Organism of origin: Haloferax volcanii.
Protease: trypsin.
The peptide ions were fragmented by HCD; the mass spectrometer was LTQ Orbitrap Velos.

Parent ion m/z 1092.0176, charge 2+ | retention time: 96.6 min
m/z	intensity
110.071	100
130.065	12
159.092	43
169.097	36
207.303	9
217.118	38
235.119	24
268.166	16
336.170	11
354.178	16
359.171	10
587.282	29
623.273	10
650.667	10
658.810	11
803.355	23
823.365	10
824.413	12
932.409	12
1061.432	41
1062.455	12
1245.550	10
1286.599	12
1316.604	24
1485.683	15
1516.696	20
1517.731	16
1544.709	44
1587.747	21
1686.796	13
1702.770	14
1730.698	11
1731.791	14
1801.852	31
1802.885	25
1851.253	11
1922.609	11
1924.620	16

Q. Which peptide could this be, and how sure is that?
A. SRDIDTDEELAAVEWVHPT - very high

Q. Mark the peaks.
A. 110.071 immonium H, 159.092 immonium W, 217.118 y2, 235.119 int HP, 336.170 y3-H2O, 354.178 y3, 359.171 b3, 587.282 b5, 623.273 b11++, 658.810 b12++, 803.355 b7, 932.409 b8, 1061.432 b9, 1245.550 b11, 1316.604 b12, 1544.709 b14

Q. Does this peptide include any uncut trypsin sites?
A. Yes, 1: after R2.

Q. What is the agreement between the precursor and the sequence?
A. The error is +1.3 ppm, given a calculated m/z of 1092.0162.